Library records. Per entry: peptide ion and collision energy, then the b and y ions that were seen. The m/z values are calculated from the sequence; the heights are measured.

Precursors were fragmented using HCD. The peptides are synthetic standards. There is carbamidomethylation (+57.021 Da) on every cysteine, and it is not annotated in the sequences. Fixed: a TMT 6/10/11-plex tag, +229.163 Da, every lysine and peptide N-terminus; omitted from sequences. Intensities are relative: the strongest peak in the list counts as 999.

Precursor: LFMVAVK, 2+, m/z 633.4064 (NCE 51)
m_z: 923.56 rel_int: 10 assignment: y6, m_z: 791.47 rel_int: 50 assignment: b5,
m_z: 776.49 rel_int: 20 assignment: y5, m_z: 720.43 rel_int: 160 assignment: b4,
m_z: 645.45 rel_int: 40 assignment: y4, m_z: 621.36 rel_int: 509 assignment: b3,
m_z: 546.38 rel_int: 160 assignment: y3, m_z: 490.32 rel_int: 879 assignment: b2,
m_z: 475.34 rel_int: 140 assignment: y2, m_z: 376.28 rel_int: 380 assignment: y1,
m_z: 343.25 rel_int: 999 assignment: b1

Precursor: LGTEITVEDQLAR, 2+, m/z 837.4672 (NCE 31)
m_z: 1499.82 rel_int: 20 assignment: b12, m_z: 1428.78 rel_int: 30 assignment: b11,
m_z: 1331.68 rel_int: 160 assignment: y12, m_z: 1315.69 rel_int: 50 assignment: b10,
m_z: 1274.66 rel_int: 40 assignment: y11, m_z: 1187.64 rel_int: 300 assignment: b9,
m_z: 1173.61 rel_int: 50 assignment: y10, m_z: 1072.61 rel_int: 100 assignment: b8,
m_z: 1044.57 rel_int: 110 assignment: y9, m_z: 943.57 rel_int: 110 assignment: b7,
m_z: 931.48 rel_int: 140 assignment: y8, m_z: 844.50 rel_int: 190 assignment: b6,
m_z: 830.44 rel_int: 80 assignment: y7, m_z: 743.45 rel_int: 230 assignment: b5,
m_z: 731.37 rel_int: 60 assignment: y6, m_z: 630.37 rel_int: 290 assignment: b4,
m_z: 602.33 rel_int: 190 assignment: y5, m_z: 501.32 rel_int: 120 assignment: b3,
m_z: 487.30 rel_int: 999 assignment: y4, m_z: 400.28 rel_int: 120 assignment: b2,
m_z: 359.24 rel_int: 40 assignment: y3, m_z: 343.25 rel_int: 400 assignment: b1,
m_z: 246.16 rel_int: 50 assignment: y2, m_z: 175.12 rel_int: 310 assignment: y1

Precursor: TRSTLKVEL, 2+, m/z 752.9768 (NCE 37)
m_z: 1174.74 rel_int: 35 assignment: y8, m_z: 1018.63 rel_int: 151 assignment: y7,
m_z: 931.60 rel_int: 81 assignment: y6, m_z: 830.55 rel_int: 58 assignment: y5,
m_z: 788.48 rel_int: 70 assignment: b5, m_z: 717.47 rel_int: 116 assignment: y4,
m_z: 687.43 rel_int: 999 assignment: b8^2+, m_z: 622.91 rel_int: 407 assignment: b7^2+,
m_z: 574.35 rel_int: 35 assignment: b3, m_z: 573.37 rel_int: 523 assignment: b6^2+,
m_z: 487.32 rel_int: 174 assignment: b2, m_z: 331.22 rel_int: 46 assignment: b1

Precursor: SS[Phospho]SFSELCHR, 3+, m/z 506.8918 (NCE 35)
m_z: 934.38 rel_int: 40 assignment: b6, m_z: 801.37 rel_int: 549 assignment: y6,
m_z: 718.30 rel_int: 120 assignment: b4, m_z: 714.34 rel_int: 450 assignment: y5,
m_z: 585.29 rel_int: 829 assignment: y4, m_z: 571.23 rel_int: 140 assignment: b3,
m_z: 484.20 rel_int: 90 assignment: b2, m_z: 472.21 rel_int: 999 assignment: y3,
m_z: 401.19 rel_int: 170 assignment: y6^2+, m_z: 317.20 rel_int: 110 assignment: b1,
m_z: 312.18 rel_int: 300 assignment: y2, m_z: 293.15 rel_int: 160 assignment: y4^2+,
m_z: 236.61 rel_int: 90 assignment: y3^2+, m_z: 175.12 rel_int: 749 assignment: y1,
m_z: 156.59 rel_int: 40 assignment: y2^2+

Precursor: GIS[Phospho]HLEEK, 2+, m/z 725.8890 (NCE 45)
m_z: 884.50 rel_int: 70 assignment: y5, m_z: 747.45 rel_int: 280 assignment: y4,
m_z: 634.36 rel_int: 370 assignment: y3, m_z: 505.32 rel_int: 350 assignment: y2,
m_z: 400.28 rel_int: 380 assignment: b2, m_z: 376.28 rel_int: 559 assignment: y1,
m_z: 287.19 rel_int: 999 assignment: b1

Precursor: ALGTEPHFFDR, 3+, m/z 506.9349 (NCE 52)
m_z: 818.39 rel_int: 30 assignment: y6, m_z: 721.34 rel_int: 80 assignment: y5,
m_z: 701.40 rel_int: 170 assignment: b5, m_z: 584.28 rel_int: 410 assignment: y4,
m_z: 572.36 rel_int: 320 assignment: b4, m_z: 471.31 rel_int: 839 assignment: b3,
m_z: 437.21 rel_int: 190 assignment: y3, m_z: 414.29 rel_int: 539 assignment: b2,
m_z: 361.17 rel_int: 50 assignment: y5^2+, m_z: 301.21 rel_int: 999 assignment: b1,
m_z: 290.15 rel_int: 110 assignment: y2, m_z: 175.12 rel_int: 899 assignment: y1

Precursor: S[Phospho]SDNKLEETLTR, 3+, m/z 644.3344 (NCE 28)
m_z: 878.94 rel_int: 30 assignment: b11^2+, m_z: 861.47 rel_int: 50 assignment: y7,
m_z: 828.42 rel_int: 40 assignment: b10^2+, m_z: 771.88 rel_int: 30 assignment: b9^2+,
m_z: 767.92 rel_int: 230 assignment: y11^2+, m_z: 748.38 rel_int: 80 assignment: y6,
m_z: 724.40 rel_int: 40 assignment: y10^2+, m_z: 721.35 rel_int: 170 assignment: b8^2+,
m_z: 666.89 rel_int: 999 assignment: y9^2+, m_z: 656.83 rel_int: 150 assignment: b7^2+,
m_z: 619.34 rel_int: 140 assignment: y5, m_z: 609.87 rel_int: 100 assignment: y8^2+,
m_z: 599.23 rel_int: 300 assignment: b3, m_z: 592.31 rel_int: 160 assignment: b6^2+,
m_z: 535.77 rel_int: 160 assignment: b5^2+, m_z: 490.30 rel_int: 190 assignment: y4,
m_z: 397.17 rel_int: 170 assignment: b1, m_z: 389.25 rel_int: 40 assignment: y3,
m_z: 276.17 rel_int: 50 assignment: y2, m_z: 175.12 rel_int: 589 assignment: y1

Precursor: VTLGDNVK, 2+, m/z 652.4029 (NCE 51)
m_z: 829.46 rel_int: 80 assignment: b6, m_z: 761.44 rel_int: 60 assignment: y5,
m_z: 715.42 rel_int: 340 assignment: b5, m_z: 704.41 rel_int: 20 assignment: y4,
m_z: 600.39 rel_int: 60 assignment: b4, m_z: 589.39 rel_int: 150 assignment: y3,
m_z: 543.37 rel_int: 110 assignment: b3, m_z: 475.34 rel_int: 130 assignment: y2,
m_z: 430.29 rel_int: 639 assignment: b2, m_z: 376.28 rel_int: 529 assignment: y1,
m_z: 329.24 rel_int: 999 assignment: b1

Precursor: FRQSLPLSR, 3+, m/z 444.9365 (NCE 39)
m_z: 861.51 rel_int: 40 assignment: b5, m_z: 800.46 rel_int: 100 assignment: y7,
m_z: 748.43 rel_int: 20 assignment: b4, m_z: 672.40 rel_int: 140 assignment: y6,
m_z: 585.37 rel_int: 90 assignment: y5, m_z: 579.85 rel_int: 120 assignment: b8^2+,
m_z: 536.33 rel_int: 160 assignment: b7^2+, m_z: 533.34 rel_int: 110 assignment: b2,
m_z: 479.79 rel_int: 290 assignment: b6^2+, m_z: 478.79 rel_int: 30 assignment: y8^2+,
m_z: 472.29 rel_int: 999 assignment: y4, m_z: 431.26 rel_int: 460 assignment: b5^2+,
m_z: 377.24 rel_int: 100 assignment: b1, m_z: 375.24 rel_int: 210 assignment: y3,
m_z: 374.72 rel_int: 260 assignment: b4^2+, m_z: 331.20 rel_int: 50 assignment: b3^2+,
m_z: 267.17 rel_int: 230 assignment: b2^2+, m_z: 262.15 rel_int: 120 assignment: y2,
m_z: 236.65 rel_int: 170 assignment: y4^2+, m_z: 175.12 rel_int: 470 assignment: y1

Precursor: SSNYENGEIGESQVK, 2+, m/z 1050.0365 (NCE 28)
m_z: 1409.64 rel_int: 170 assignment: b11, m_z: 1289.69 rel_int: 210 assignment: y10,
m_z: 1223.57 rel_int: 330 assignment: b9, m_z: 1175.65 rel_int: 380 assignment: y9,
m_z: 1110.49 rel_int: 360 assignment: b8, m_z: 989.58 rel_int: 410 assignment: y7,
m_z: 924.43 rel_int: 150 assignment: b6, m_z: 876.50 rel_int: 709 assignment: y6,
m_z: 810.38 rel_int: 559 assignment: b5, m_z: 690.43 rel_int: 569 assignment: y4,
m_z: 681.34 rel_int: 260 assignment: b4, m_z: 603.40 rel_int: 130 assignment: y3,
m_z: 518.28 rel_int: 250 assignment: b3, m_z: 475.34 rel_int: 280 assignment: y2,
m_z: 404.23 rel_int: 160 assignment: b2, m_z: 376.28 rel_int: 999 assignment: y1,
m_z: 317.20 rel_int: 250 assignment: b1

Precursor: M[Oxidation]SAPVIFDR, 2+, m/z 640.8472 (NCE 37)
m_z: 1106.58 rel_int: 30 assignment: b8, m_z: 904.49 rel_int: 330 assignment: y8,
m_z: 844.48 rel_int: 40 assignment: b6, m_z: 817.46 rel_int: 350 assignment: y7,
m_z: 746.42 rel_int: 190 assignment: y6, m_z: 731.40 rel_int: 120 assignment: b5,
m_z: 550.30 rel_int: 40 assignment: y4, m_z: 535.27 rel_int: 100 assignment: b3,
m_z: 464.24 rel_int: 50 assignment: b2, m_z: 437.21 rel_int: 50 assignment: y3,
m_z: 377.21 rel_int: 60 assignment: b1, m_z: 290.15 rel_int: 50 assignment: y2,
m_z: 175.12 rel_int: 999 assignment: y1

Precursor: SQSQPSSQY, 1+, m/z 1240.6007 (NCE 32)
m_z: 1059.53 rel_int: 200 assignment: b8, m_z: 931.47 rel_int: 150 assignment: b7,
m_z: 844.44 rel_int: 150 assignment: b6, m_z: 757.40 rel_int: 40 assignment: b5,
m_z: 660.35 rel_int: 999 assignment: b4, m_z: 581.26 rel_int: 170 assignment: y5,
m_z: 532.29 rel_int: 250 assignment: b3, m_z: 445.26 rel_int: 190 assignment: b2,
m_z: 397.17 rel_int: 10 assignment: y3, m_z: 317.20 rel_int: 80 assignment: b1

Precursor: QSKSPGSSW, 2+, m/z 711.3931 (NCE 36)
m_z: 1217.69 rel_int: 40 assignment: b8, m_z: 1130.66 rel_int: 90 assignment: b7,
m_z: 1064.56 rel_int: 669 assignment: y8, m_z: 977.53 rel_int: 220 assignment: y7,
m_z: 889.55 rel_int: 370 assignment: b4, m_z: 802.52 rel_int: 290 assignment: b3,
m_z: 620.27 rel_int: 160 assignment: y6, m_z: 609.35 rel_int: 889 assignment: b8^2+,
m_z: 565.83 rel_int: 909 assignment: b7^2+, m_z: 533.24 rel_int: 539 assignment: y5,
m_z: 522.32 rel_int: 549 assignment: b6^2+, m_z: 493.81 rel_int: 70 assignment: b5^2+,
m_z: 445.28 rel_int: 999 assignment: b4^2+, m_z: 358.23 rel_int: 579 assignment: b1,
m_z: 292.13 rel_int: 140 assignment: y2, m_z: 205.10 rel_int: 190 assignment: y1